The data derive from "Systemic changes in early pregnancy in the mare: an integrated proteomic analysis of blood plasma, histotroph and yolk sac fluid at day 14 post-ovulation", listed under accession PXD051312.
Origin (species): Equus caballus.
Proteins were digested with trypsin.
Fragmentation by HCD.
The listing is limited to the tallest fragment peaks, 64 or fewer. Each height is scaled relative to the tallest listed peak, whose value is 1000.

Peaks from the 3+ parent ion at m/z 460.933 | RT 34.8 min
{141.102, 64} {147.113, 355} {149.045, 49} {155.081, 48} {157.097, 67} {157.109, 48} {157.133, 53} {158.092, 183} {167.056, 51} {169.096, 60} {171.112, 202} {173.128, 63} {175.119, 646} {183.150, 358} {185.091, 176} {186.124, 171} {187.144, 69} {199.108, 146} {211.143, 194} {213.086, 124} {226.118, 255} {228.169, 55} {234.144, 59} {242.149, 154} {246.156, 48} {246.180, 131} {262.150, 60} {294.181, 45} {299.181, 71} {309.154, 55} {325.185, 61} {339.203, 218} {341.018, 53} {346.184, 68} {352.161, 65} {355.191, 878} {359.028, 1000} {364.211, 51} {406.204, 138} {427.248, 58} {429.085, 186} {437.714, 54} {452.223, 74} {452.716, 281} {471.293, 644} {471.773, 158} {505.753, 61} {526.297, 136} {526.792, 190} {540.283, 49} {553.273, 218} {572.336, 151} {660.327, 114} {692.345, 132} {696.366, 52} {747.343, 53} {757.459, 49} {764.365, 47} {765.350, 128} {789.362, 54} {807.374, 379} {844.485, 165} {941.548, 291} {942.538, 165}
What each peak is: 147.11 = y1 +K, 246.18 = y2 +V, 471.29 = y4 +PQ, 572.34 = y5 +T, 757.46 = y7 +GK, 844.49 = y8 +S, 941.55 = y9 +P, 427.25 = y12(3+) +PLQ, 199.11 = b2 +TP, 228.17 = y2-18, 526.30 = y10-18(2+), 526.79 = y10-17(2+), 294.18 = b3-18, 171.11 = a2, 325.19 = internal-PQV, 339.20 = internal-PLQ
Best candidate: TPLQPSGKTPQVK
Est. probability: 0.99
Chemical formula: C61H105N17O19; Calculated monoisotopic mass: 1379.7773 Da; Cleavages seen: 9 of 12; From protein: Treacle ribosome biosis factor 1 (TCOF1, A0A9L0R8D7); Organism: Equus caballus; Observed mass: 1379.777 Da; Order not fixed by the main ion series: L3-Q4, G7-K8, P10-Q11